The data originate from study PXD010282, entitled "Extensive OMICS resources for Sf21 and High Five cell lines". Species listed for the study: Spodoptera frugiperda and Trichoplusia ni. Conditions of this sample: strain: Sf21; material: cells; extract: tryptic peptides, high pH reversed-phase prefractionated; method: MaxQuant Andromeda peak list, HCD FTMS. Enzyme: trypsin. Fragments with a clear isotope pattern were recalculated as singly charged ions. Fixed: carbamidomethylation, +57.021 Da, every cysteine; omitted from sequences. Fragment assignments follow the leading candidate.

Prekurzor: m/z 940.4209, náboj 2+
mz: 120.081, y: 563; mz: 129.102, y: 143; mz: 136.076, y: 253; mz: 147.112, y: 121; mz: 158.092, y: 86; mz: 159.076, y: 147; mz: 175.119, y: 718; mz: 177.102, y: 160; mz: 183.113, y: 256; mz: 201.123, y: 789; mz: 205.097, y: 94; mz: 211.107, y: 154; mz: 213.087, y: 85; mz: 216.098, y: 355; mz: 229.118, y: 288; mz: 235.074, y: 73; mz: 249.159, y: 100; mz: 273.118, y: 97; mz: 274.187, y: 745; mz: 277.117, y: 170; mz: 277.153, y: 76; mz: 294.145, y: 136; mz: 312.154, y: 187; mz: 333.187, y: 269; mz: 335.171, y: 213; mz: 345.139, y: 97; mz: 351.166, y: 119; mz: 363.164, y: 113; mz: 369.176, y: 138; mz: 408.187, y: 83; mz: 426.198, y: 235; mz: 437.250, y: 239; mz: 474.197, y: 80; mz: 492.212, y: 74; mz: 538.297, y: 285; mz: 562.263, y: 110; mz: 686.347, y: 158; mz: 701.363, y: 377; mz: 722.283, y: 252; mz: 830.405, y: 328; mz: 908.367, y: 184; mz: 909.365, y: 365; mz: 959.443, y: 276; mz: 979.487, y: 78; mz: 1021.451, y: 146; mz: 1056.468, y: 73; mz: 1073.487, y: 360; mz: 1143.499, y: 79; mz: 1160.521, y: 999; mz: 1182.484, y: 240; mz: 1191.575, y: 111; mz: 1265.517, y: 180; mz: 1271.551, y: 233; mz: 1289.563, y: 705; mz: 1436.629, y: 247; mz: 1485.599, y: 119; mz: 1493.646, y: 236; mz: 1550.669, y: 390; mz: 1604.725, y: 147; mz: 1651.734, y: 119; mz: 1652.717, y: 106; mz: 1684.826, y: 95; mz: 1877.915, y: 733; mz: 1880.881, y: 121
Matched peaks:
120.081 imm F
136.076 imm Y
158.092 y1-NH3
159.076 internal TG
175.119 y1
177.102 internal GF-CO
201.123 a2
205.097 internal GF
211.107 b2-H2O
216.098 internal TGG
229.118 b2
274.187 y2
277.117 internal FE
312.154 b3-H2O
363.164 internal TGGF
369.176 b4-H2O
426.198 b5-H2O
437.250 y3
538.297 y4
701.363 y5
830.405 y6
959.443 y7
1056.468 y8-NH3
1073.487 y8
1143.499 y9-NH3
1160.521 y9
1271.551 y10-H2O
1289.563 y10
1436.629 y11
1493.646 y12
1550.669 y13
1651.734 y14
Best candidate: EVTGGFESNEEYTYVR (prob. 99%)
PTMs: none
Calculated monoisotopic mass: 1878.8272 Da
Precursor error: +0.0 ppm
Share of listed intensity explained: 66%
Bonds covered: 14 of 15
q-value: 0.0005
Order not fixed by the main ion series: E1-V2